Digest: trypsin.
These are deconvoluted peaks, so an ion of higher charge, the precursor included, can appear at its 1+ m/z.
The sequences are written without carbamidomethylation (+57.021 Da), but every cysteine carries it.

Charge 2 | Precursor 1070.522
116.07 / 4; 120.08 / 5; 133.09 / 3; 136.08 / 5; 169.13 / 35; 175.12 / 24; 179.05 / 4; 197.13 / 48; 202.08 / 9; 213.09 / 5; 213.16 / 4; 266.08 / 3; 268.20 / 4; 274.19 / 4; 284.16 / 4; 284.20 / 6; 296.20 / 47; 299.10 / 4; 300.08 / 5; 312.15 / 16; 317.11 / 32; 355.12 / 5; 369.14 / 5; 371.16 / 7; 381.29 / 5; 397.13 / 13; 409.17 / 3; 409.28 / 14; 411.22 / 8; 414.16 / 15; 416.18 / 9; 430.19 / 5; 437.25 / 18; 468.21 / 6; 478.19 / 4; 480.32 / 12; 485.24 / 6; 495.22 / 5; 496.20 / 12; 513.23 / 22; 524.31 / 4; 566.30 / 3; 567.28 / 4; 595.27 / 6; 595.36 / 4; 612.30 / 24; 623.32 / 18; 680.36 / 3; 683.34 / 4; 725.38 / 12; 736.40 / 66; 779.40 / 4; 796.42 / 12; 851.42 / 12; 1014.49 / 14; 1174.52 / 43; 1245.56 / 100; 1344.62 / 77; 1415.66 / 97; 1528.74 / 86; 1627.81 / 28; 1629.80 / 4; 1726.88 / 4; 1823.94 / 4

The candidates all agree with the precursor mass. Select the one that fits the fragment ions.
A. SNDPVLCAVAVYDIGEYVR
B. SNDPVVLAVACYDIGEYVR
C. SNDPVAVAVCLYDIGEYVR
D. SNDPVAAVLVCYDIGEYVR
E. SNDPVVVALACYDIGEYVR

Answer: B
Count of matched b and y ions: 15 for A, 23 for B, 16 for C, 16 for D and 19 for E.

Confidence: high, 98%
Annotated peaks: {"imm. Y": 136.08, "internal PV-CO": 169.13, "y1": 175.12, "internal PV": 197.13, "b2": 202.08, "internal DP": 213.09, "internal VL": 213.16, "y2": 274.19, "internal VLA": 284.20, "internal PVV": 296.20, "b3-H2O": 299.10, "b3-NH3": 300.08, "internal DPV": 312.15, "b3": 317.11, "b4-NH3": 397.13, "internal PVVL": 409.28, "internal DPVV": 411.22, "b4": 414.16, "y3": 437.25, "internal PVVLA": 480.32, "a5": 485.24, "b5-H2O": 495.22, "b5-NH3": 496.20, "b5": 513.23, "y4": 566.30, "b6": 612.30, "y5": 623.32, "b7": 725.38, "y6": 736.40, "b8": 796.42, "y7": 851.42, "y8": 1014.49, "y9": 1174.52, "y10": 1245.56, "y11": 1344.62, "y12": 1415.66, "y13": 1528.74, "y14": 1627.81, "y15": 1726.88, "y16": 1823.94}